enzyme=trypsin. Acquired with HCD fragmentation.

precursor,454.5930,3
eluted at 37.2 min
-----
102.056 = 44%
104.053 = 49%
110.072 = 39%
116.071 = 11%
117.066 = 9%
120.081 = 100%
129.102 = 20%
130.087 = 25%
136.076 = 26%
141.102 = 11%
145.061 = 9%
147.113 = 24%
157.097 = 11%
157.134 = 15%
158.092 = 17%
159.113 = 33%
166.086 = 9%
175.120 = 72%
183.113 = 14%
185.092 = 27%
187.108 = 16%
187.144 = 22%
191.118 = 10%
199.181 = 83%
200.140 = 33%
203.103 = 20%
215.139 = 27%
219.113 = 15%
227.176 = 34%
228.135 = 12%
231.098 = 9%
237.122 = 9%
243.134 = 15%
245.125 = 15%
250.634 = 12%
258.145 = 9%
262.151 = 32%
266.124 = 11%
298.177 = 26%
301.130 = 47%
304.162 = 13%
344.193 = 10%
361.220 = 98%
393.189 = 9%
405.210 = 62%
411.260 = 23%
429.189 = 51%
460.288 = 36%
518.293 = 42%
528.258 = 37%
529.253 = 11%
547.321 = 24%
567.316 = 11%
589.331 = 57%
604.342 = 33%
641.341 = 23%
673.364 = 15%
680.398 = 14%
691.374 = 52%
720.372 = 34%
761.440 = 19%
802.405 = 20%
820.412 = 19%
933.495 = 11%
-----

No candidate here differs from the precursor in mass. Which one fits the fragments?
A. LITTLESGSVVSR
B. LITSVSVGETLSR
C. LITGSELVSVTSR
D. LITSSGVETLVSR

Option A. Count of matched b and y ions: 10 for A, 3 for B, 4 for C and 4 for D.

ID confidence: confident
Assignments: 175.120 -> y1; 262.151 -> y2; 361.220 -> y3; 460.288 -> y4; 547.321 -> y5; 604.342 -> y6; 691.374 -> y7; 820.412 -> y8; 933.495 -> y9; 227.176 -> b2; 158.092 -> y1-NH3; 245.125 -> y2-NH3; 344.193 -> y3-NH3; 673.364 -> y7-H2O; 802.405 -> y8-H2O; 411.260 -> b4-H2O; 199.181 -> a2; 102.056 -> immonium E